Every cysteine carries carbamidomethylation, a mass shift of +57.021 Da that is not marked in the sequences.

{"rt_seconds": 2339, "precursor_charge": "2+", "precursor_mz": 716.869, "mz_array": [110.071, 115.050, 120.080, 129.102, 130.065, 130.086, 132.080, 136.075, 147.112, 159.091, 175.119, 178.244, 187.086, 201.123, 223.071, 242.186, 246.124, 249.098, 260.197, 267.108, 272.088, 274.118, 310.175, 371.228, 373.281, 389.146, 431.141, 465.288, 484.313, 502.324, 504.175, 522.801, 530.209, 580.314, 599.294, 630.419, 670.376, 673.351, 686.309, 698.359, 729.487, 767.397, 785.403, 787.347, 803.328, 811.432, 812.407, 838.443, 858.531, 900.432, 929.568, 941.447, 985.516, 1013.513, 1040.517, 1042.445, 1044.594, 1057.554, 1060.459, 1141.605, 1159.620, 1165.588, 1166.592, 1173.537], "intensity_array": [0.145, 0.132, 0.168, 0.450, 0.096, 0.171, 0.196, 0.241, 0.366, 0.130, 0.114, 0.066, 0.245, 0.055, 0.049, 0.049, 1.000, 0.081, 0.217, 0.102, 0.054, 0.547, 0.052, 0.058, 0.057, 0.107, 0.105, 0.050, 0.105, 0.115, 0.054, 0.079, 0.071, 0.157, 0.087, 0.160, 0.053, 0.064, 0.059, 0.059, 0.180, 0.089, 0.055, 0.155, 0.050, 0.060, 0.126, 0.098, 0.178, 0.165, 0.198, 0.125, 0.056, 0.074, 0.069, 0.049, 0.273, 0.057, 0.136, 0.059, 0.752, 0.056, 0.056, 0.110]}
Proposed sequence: SWDDAEVKEILK
Confidence: firm, 99%
PTMs: none
Theoretical neutral mass: 1431.7246 Da
Bonds covered: 11 of 11
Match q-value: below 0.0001
Explained peaks: [(147.112, "y1"), (260.197, "y2"), (373.281, "y3"), (502.324, "y4"), (630.419, "y5"), (729.487, "y6"), (858.531, "y7"), (929.568, "y8"), (465.288, "y8++"), (1044.594, "y9"), (522.801, "y9++"), (1159.620, "y10"), (580.314, "y10++"), (673.351, "y11++"), (274.118, "b2"), (389.146, "b3"), (504.175, "b4"), (803.328, "b7"), (1060.459, "b9"), (1173.537, "b10"), (129.102, "y1-H2O"), (130.086, "y1-NH3"), (242.186, "y2-H2O"), (484.313, "y4-H2O"), (1141.605, "y10-H2O"), (1042.445, "b9-H2O"), (246.124, "a2"), (371.228, "int. KEI"), (431.141, "int. DDAE"), (159.091, "W immonium")]

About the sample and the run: The sample is from Prevotella intermedia ATCC 25611 = DSM 20706. Conditions of this sample: strain: ATCC 25611; medium: brain-heart infusion and tryptic soy broth with hemin, vitamin K and cysteine; time: 24 h growth. The enzyme used for digestion was trypsin. The mass spectrometer used for acquisition was Orbitrap Fusion Lumos.